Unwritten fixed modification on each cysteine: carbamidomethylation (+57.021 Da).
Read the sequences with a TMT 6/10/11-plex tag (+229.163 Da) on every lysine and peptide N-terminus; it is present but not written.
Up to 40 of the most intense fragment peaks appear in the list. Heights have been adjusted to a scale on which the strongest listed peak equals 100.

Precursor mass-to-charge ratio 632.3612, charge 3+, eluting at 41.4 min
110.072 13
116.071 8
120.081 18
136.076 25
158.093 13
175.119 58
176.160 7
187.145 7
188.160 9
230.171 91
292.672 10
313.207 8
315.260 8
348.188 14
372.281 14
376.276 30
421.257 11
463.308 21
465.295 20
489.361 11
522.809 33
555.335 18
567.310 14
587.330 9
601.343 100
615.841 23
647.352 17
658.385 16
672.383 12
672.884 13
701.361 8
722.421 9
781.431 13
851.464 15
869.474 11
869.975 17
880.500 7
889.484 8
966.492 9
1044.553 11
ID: LNKDDEGLYTLR, 99%
PTMs: only the fixed ones | Calculated mass: 1894.0566 Da | Precursor mass error: +2.7 ppm | Matched intensity: 44% | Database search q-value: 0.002 | Taxon: Mus musculus | Neutral mass: 1894.062 Da | Order not shown by the fragments: L1-D4, Y9-L11
Annotation: 136.076 Imm-Y, 158.093 y1-NH3, 175.119 y1, 230.171 whole tag, 315.260 a1, 465.295 b4++, 522.809 b5++, 587.330 b6++, 615.841 b7++, 672.383 b8++, 672.884 b8++ M+1, 722.421 y6, 851.464 y7, 966.492 y8

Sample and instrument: This one is from Mus musculus. Recorded for this sample: strain: C57BL/6 background; material: tibialis anterior muscle; health: mixed: healthy and Duchenne muscular dystrophy models; time: 16 weeks of age; multiplexed genotypes: wild type, mdx, mdx52 (3 mice each); fraction: IEF fraction 55. Cleaved with trypsin. Instrument and fragmentation method: Q Exactive, HCD.